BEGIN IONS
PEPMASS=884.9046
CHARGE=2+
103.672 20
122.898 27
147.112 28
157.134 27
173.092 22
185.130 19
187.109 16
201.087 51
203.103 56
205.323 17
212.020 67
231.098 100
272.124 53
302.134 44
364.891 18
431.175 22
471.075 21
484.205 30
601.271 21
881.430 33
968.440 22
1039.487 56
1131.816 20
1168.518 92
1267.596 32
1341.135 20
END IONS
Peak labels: 147.112: y1 | 881.430: y7 | 968.440: y8 | 1039.487: y9 | 1168.518: y10 | 1267.596: y11 | 231.098: b2 | 302.134: b3 | 431.175: b4 | 601.271: b6 | 484.205: b5-H2O | 203.103: a2 | 173.092: EA-CO internal | 201.087: EA internal | 272.124: AEA internal
Likeliest peptide: TEAEAVEASWNDTFAK - 0.99
Calculated monoisotopic mass: 1767.7952 Da; Share of listed intensity explained: 71%; Protein: Maltose-6'-phosphate glucosidase (glvA, P54716); Position in protein: 234-249; Taxon: Bacillus subtilis; Order taken from the database: T1-E2, W10-A15

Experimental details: The origin of the sample is Bacillus subtilis subsp. subtilis str. 168. Experimental condition: strain: 168. Cleavage enzyme: trypsin. The instrument was Q Exactive.